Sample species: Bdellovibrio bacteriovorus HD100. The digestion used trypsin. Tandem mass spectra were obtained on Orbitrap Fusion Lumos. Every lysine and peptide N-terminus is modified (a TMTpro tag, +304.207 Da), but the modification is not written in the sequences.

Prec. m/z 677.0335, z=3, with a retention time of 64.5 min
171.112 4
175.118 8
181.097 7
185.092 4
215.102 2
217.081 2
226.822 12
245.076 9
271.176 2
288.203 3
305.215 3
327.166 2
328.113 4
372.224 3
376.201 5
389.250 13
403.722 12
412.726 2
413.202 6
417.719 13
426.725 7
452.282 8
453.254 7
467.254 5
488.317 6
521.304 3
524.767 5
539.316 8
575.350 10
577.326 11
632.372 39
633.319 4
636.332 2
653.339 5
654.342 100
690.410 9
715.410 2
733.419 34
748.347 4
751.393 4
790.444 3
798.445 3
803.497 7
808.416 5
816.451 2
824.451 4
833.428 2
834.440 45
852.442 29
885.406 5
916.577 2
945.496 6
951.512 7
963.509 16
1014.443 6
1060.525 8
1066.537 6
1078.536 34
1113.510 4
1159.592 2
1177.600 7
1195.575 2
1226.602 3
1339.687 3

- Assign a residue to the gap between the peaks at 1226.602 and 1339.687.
  The gap equals 113.085 and corresponds to leucine or isoleucine (L/I), which has a residue mass of 113.084.

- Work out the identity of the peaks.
  175.118,y1
288.203,y2
389.250,y3
633.319,y5
748.347,y6
885.406,y7
1014.443,y8
1113.510,y9
1226.602,y10
1339.687,y11
834.440,y14^2
577.326,b3
690.410,b4
803.497,b5
916.577,b6
271.176,y2-NH3
372.224,y3-NH3
632.372,b9-H2O^2
305.215,cleaved tag

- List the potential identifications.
  GNTILLVEHDEDTIR
How sure: 0.99
Another precursor seems to contribute: FSDPTVDETTGSVTLR/3 at m/z 677.02, with y4 488.317, b2 539.316, y5 575.350, b3 654.342, y7 733.419, b4 751.393, b5 852.442, b6 951.512, y9 963.509, b7 1066.537, y10 1078.536, y11 1177.600, b8 1195.575